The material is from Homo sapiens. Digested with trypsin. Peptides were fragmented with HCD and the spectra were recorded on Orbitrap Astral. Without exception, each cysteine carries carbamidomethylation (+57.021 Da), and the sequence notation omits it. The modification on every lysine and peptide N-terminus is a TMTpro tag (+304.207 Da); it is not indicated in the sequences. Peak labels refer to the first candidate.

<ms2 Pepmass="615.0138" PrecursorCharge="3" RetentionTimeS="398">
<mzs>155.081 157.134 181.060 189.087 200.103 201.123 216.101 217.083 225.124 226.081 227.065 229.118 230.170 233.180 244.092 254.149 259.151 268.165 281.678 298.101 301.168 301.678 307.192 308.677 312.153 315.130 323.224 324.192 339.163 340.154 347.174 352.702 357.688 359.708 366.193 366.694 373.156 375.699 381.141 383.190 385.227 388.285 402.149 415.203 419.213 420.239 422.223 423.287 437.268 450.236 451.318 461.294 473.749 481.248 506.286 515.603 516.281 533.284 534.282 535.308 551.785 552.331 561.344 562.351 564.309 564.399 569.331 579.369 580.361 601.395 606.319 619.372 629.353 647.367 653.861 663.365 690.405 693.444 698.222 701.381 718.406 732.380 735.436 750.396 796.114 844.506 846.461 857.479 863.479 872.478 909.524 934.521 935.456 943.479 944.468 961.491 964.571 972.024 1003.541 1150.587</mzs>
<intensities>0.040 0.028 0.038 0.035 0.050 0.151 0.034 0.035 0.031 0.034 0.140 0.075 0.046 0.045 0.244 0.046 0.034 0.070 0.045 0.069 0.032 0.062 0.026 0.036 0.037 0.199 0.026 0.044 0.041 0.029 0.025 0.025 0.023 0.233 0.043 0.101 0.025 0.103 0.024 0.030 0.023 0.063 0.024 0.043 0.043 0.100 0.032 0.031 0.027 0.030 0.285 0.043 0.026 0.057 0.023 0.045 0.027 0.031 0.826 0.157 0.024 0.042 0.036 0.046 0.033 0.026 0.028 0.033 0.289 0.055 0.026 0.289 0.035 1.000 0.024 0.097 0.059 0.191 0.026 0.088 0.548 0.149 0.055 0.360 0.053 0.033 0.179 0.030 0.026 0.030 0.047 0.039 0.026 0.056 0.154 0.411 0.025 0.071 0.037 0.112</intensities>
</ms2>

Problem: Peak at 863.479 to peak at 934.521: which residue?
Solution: gap=71.042; residue=alanine (A); residue mass=71.037

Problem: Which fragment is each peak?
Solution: 451.318 (y1), 580.361 (y2), 693.444 (y3), 909.524 (y5), 535.308 (b2), 663.365 (b3), 750.396 (b4), 863.479 (b5), 934.521 (b6), 1150.587 (b8), 562.351 (y2-H2O), 281.678 (y2-H2O++), 732.380 (b4-H2O), 846.461 (b5-NH3), 1003.541 (b7-H2O)

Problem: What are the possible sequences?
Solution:
  TEQSLASELEK, probability 0.99

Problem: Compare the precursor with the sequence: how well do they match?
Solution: Against the calculated m/z of 615.0150, the error is -1.9 ppm.